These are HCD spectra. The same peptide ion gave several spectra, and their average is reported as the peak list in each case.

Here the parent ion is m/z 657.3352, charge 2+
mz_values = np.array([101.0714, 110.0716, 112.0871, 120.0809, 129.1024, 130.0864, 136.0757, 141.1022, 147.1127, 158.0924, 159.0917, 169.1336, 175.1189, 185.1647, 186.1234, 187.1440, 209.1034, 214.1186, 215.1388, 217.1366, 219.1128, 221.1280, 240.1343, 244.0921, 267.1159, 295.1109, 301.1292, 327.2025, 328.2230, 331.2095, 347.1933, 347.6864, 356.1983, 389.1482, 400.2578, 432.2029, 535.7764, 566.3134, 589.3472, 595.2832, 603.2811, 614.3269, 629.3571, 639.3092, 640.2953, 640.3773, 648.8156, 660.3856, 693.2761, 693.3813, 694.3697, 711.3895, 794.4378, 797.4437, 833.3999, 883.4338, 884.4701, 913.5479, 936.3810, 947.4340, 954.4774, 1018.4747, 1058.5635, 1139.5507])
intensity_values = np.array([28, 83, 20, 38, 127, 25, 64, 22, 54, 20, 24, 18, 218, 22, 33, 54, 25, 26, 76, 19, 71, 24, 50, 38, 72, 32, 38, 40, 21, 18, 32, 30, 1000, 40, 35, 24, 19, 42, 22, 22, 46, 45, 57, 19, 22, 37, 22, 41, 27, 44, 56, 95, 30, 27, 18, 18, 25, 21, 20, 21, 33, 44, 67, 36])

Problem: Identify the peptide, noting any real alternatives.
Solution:
- TLLC[+57.0215]DPPRADR | 0.99

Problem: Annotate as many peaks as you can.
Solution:
* 112.09 = immonium R-NH3
* 158.09 = y1-NH3
* 175.12 = y1
* 187.14 = a2
* 215.14 = b2
* 328.22 = b3
* 347.19 = y6-H2O++
* 347.69 = y6-NH3++
* 356.20 = y6++
* 389.15 = int LC[+57.0215]D
* 603.28 = b5
* 648.82 = parent-NH3++
* 693.38 = y6-H2O
* 694.37 = y6-NH3
* 711.39 = y6
* 1139.55 = b10